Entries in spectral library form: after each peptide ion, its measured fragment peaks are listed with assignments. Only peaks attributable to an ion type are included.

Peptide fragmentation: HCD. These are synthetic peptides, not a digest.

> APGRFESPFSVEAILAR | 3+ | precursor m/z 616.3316
120.081 2 F immonium
141.102 3 a2
159.113 6 internal-SV-CO
175.119 5 y1
187.108 5 internal-SV
201.123 2 internal-VE-CO
217.133 4 internal-PF-CO
229.118 4 internal-VE
245.128 3 internal-PF
246.156 13 y2
332.161 3 internal-SPF
359.240 22 y3
373.185 5 b7++
386.238 5 y7++
412.707 6 b8-H2O++
421.711 23 b8++
472.324 30 y4
495.245 20 b9++
529.756 39 b10-H2O++
538.762 31 b10++
542.810 4 y10-H2O++
543.361 65 y5
551.816 15 y10++
579.290 24 b11-H2O++
587.293 3 internal-PGRFE
588.295 18 b11++
592.653 4 y16+++
610.328 10 precursor-H2O+++
643.811 6 b12-H2O++
652.817 32 b12++
654.392 5 y6-H2O
658.331 9 b6
672.404 100 y6
674.326 6 internal-PGRFES
688.335 18 b13++
727.353 7 b7-H2O
744.876 4 b14++
745.363 26 b7
771.472 27 y7
839.949 8 y15++
858.504 49 y8
888.476 4 y16++
989.484 19 b9
1005.573 9 y9
1058.505 12 b10-H2O
1076.516 16 b10
1175.583 6 b11
Certainty: 99%

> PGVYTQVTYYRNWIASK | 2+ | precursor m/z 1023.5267
129.102 9 y1-H2O
155.081 13 b2
234.145 14 y2
254.150 26 b3
305.182 46 y3
389.218 15 a4
417.212 19 b4
418.265 12 y4
500.250 10 b5-H2O
518.261 13 b5
628.308 10 b6-H2O
646.319 24 b6
721.853 7 b12++
745.385 29 b7
814.897 41 b13++
815.424 14 y13++
846.437 12 b8
862.926 6 b14-NH3++
871.437 37 b14++
874.488 8 y7
896.954 47 y14++
906.957 55 b15++
946.489 19 y15++
950.472 29 b16++
974.999 30 y16++
1009.496 8 b9
1014.525 100 precursor-H2O++
1015.011 72 precursor-NH3++
1037.549 24 y8
1172.564 6 b10
1183.591 6 y9-NH3
1200.616 25 y9
1301.663 70 y10
1328.657 9 b11
1400.728 34 y11
1442.705 6 b12
1528.786 26 y12
1628.791 12 b13
1629.840 32 y13
1713.875 6 a14
1741.872 36 b14
1792.898 14 y14
Certainty: 99%